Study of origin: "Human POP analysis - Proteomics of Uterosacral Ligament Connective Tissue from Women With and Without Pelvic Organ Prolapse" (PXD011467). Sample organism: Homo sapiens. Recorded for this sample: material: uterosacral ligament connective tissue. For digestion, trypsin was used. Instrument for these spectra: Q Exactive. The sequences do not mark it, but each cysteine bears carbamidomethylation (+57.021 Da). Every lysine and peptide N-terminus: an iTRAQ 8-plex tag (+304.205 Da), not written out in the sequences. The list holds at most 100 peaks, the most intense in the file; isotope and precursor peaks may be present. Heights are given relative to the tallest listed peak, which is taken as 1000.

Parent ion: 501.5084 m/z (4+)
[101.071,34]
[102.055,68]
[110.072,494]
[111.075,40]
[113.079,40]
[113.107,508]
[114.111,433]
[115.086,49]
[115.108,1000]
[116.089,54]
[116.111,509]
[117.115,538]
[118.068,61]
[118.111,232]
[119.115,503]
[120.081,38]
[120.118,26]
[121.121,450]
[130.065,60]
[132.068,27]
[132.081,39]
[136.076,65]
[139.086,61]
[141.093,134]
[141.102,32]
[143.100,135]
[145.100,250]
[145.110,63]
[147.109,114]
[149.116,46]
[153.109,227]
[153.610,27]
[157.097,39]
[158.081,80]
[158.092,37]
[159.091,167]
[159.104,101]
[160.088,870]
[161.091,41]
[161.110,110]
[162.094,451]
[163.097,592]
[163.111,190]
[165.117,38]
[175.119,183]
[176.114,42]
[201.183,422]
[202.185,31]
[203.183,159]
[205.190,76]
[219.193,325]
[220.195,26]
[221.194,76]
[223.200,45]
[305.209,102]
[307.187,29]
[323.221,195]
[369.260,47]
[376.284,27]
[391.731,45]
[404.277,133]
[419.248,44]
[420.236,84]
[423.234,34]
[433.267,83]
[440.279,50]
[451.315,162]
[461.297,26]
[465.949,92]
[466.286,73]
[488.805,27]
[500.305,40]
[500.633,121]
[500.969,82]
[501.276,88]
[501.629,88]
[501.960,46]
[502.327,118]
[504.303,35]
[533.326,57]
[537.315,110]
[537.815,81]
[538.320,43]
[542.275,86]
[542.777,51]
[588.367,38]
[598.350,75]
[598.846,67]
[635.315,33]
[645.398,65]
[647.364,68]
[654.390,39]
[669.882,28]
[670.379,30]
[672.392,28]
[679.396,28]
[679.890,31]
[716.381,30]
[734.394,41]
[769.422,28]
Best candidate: VENSWGEDHGHK
Chance of being right: 0.99
Not ruled out: none close
Formula: C73[13C]14H131N25[15N]2O27
Theoretical neutral mass: 2002.0118 Da
Precursor mass error: -3.6 ppm
Protein: Bleomycin hydrolase (BLMH, Q13867)
Observed mass: 2002.004 Da
Order not fixed by the main ion series: G6-D8
Fragment ions:
115.108  reporter
117.115  reporter
116.111  reporter
113.107  reporter
119.115  reporter
110.072  imm H
121.121  reporter
114.111  reporter
118.111  reporter
159.091  imm W
451.315  y1
404.277  b1
305.209  tag ion
542.275  y7(2+)
102.055  imm E
647.364  b3
645.398  y3
533.326  b2
542.777  y7(2+) 13C
391.731  y4(2+)
734.394  b4
111.075  imm H 13C
588.367  y2
635.315  y8(2+)
716.381  b4-H2O
376.284  a1
120.118  reporter